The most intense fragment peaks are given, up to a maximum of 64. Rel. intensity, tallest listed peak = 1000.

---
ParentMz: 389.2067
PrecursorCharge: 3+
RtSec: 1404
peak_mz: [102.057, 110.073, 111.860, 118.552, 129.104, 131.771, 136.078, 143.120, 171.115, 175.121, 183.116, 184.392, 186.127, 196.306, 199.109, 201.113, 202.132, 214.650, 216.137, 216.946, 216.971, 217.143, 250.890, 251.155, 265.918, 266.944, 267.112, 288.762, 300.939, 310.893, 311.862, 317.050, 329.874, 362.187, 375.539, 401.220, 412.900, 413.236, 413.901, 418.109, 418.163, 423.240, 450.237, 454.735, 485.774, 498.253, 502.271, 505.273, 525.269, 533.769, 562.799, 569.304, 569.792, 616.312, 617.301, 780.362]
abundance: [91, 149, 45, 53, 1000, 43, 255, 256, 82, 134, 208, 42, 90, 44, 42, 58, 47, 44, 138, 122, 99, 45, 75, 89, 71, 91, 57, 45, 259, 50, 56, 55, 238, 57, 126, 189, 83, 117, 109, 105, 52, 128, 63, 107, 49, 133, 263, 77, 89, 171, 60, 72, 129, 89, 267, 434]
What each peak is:
- y1 +R, 175.121
- y3 +PE, 401.220
- y3 2+, 201.113
- y4 +T, 502.271
- y5 +D, 617.301
- y6 +Y, 780.362
- y7 2+ +K, 454.735
- y8 2+ +S, 498.253
- y9 2+ +A, 533.769
- b2 +VA, 171.115
- a2, 143.120
- int. ASKY, 450.237
- Imm-E, 102.057
- Imm-Y, 136.078
Possible peptides:
1. VASKYDTPER, almost certain, 99%
Modifications: none
Elemental formula: C50H80N14O18
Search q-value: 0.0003
Source protein: Methyltransferase domain-containing protein (RAK27_00690, A0AAW9K066)
Residues: 10-19
Organism: Carnobacterium maltaromaticum
Residues the ladder does not order: P8-E9

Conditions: Sample details: material: bacterial cells; medium: meat simulation medium; time: exponential growth phase. The digesting enzyme was trypsin. Acquisition details: instrument Q Exactive HF-X, fragmentation HCD.